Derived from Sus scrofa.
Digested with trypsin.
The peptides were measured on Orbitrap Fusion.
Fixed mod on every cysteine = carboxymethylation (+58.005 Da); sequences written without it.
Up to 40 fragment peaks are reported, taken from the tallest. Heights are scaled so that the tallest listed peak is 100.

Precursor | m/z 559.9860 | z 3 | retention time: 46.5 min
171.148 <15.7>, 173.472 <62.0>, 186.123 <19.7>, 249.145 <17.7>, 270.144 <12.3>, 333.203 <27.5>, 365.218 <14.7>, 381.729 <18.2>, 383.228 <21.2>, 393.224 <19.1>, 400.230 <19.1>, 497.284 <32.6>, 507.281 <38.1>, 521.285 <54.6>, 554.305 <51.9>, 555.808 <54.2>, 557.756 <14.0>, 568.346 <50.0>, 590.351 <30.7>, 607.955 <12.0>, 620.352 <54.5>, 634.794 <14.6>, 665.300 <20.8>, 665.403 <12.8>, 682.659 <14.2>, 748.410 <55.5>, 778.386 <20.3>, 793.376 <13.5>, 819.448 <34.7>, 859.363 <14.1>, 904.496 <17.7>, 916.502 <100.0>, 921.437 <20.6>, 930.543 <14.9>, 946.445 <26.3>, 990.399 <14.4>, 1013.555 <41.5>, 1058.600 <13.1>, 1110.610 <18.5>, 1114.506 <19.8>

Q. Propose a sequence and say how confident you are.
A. GKPATLPPPAQVQAFR (confident, 99%)

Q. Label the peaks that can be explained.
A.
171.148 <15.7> unassigned, 173.472 <62.0> unassigned, 186.123 <19.7> b2, 249.145 <17.7> unassigned, 270.144 <12.3> int PAT, 333.203 <27.5> b7^2, 365.218 <14.7> unassigned, 381.729 <18.2> b8^2, 383.228 <21.2> int PATL, 393.224 <19.1> y3, 400.230 <19.1> unassigned, 497.284 <32.6> unassigned, 507.281 <38.1> y9^2, 521.285 <54.6> y4, 554.305 <51.9> unassigned, 555.808 <54.2> y10^2, 557.756 <14.0> unassigned, 568.346 <50.0> b6, 590.351 <30.7> unassigned, 607.955 <12.0> unassigned, 620.352 <54.5> y5, 634.794 <14.6> unassigned, 665.300 <20.8> unassigned, 665.403 <12.8> b7, 682.659 <14.2> unassigned, 748.410 <55.5> y6, 778.386 <20.3> unassigned, 793.376 <13.5> unassigned, 819.448 <34.7> y7, 859.363 <14.1> unassigned, 904.496 <17.7> unassigned, 916.502 <100.0> y8, 921.437 <20.6> unassigned, 930.543 <14.9> b10, 946.445 <26.3> unassigned, 990.399 <14.4> unassigned, 1013.555 <41.5> y9, 1058.600 <13.1> b11, 1110.610 <18.5> y10, 1114.506 <19.8> unassigned